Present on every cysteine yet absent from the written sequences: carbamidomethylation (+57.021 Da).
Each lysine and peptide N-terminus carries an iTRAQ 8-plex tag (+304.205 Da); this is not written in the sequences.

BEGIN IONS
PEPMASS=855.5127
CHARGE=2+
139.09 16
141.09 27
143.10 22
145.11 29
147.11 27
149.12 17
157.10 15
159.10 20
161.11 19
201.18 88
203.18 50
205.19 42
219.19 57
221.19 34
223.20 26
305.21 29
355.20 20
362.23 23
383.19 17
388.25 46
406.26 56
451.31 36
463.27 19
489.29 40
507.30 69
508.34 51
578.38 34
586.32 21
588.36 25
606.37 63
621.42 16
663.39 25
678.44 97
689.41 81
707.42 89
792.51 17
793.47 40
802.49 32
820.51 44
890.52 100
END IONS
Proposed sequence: TTVTLPN(deam)GIGK (prob. 0.98)
Modifications: deamidation on N7
Calculated mass: 1709.0185 Da
Backbone bonds with an ion: 10 of 10
Species: Phaeodactylum tricornutum
Labelled peaks: 305.21 = intact tag; 383.19 = int(LPN(deam)G); 406.26 = b1; 451.31 = y1; 489.29 = b2-H2O; 507.30 = b2; 508.34 = y2; 578.38 = a3; 588.36 = b3-H2O; 606.37 = b3; 621.42 = y3; 678.44 = y4; 689.41 = b4-H2O; 707.42 = b4; 792.51 = a5; 793.47 = y5; 802.49 = b5-H2O; 820.51 = b5; 890.52 = y6

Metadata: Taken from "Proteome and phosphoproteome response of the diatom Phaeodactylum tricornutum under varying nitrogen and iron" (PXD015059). Species: Phaeodactylum tricornutum. The sample: material: cells. Enzyme: trypsin. What were the spectra measured on? LTQ Orbitrap Velos.